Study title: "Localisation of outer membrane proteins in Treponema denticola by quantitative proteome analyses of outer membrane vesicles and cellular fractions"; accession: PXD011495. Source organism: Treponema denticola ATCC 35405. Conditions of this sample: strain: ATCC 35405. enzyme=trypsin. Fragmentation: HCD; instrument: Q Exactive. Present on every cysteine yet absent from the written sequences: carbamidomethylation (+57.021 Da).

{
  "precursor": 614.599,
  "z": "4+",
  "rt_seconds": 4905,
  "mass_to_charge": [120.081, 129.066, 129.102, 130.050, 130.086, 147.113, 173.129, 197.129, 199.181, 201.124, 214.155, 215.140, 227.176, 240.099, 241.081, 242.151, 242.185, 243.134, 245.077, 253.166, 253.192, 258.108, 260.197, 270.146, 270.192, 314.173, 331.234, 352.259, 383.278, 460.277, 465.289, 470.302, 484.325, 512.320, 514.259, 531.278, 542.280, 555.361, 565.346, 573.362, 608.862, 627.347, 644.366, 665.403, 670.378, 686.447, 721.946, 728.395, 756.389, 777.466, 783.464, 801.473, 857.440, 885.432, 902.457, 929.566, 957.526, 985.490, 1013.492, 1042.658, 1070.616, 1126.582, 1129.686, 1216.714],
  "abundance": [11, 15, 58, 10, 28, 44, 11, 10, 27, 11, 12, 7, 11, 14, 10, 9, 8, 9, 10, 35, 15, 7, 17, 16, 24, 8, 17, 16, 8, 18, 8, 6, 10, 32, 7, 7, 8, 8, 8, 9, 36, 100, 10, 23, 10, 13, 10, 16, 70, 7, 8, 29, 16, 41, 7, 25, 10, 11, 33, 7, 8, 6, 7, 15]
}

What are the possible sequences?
{"IRIEDEEQLISSLKDLIEAIK": "firm, 99%"}

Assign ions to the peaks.
627.347 b5 | 756.389 b6 | 129.102 y1-H2O | 147.113 y1 | 885.432 b7 | 608.862 y11^2 | 253.166 b2-NH3 | 1013.492 b8 | 512.320 b4 | 801.473 y7 | 130.086 y1-NH3 | 199.181 int LI-CO | 929.566 y8 | 270.192 b2 | 665.403 y12^2 | 460.277 y4 | 260.197 y2 | 331.234 y3 | 728.395 a6 | 857.440 a7 | 1216.714 y11 | 240.099 int EQ-H2O | 686.447 y6 | 214.155 int QL-CO | 227.176 int LI | 173.129 int IS-CO | 201.124 int IS | 985.490 a8 | 721.946 y13^2 | 484.325 a4 | 245.077 int ED | 243.134 int IE | 573.362 y5 | 242.151 int QL | 783.464 y7-H2O | 565.346 y10^2 | 314.173 b5^2 | 242.185 y2-H2O | 383.278 b3 | 465.289 y8^2 | 514.259 int RIED | 777.466 y14-NH3^2 | 215.140 int IE-CO | 1042.658 y9 | 1129.686 y10 | 258.108 int EQ | 1126.582 b9 | 470.302 int LKDL

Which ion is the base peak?
The peak at m/z 627.347 comes from b5, that is, the first 5 residues (IRIED), charge 1+.

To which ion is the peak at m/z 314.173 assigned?
You are looking at b5^2 at m/z 314.173, which corresponds to the first 5 residues (IRIED), charge 2+.

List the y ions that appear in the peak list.
y1, y2, y3, y4, y5, y6, y7, y8, y9, y10, y11, y12 and y13.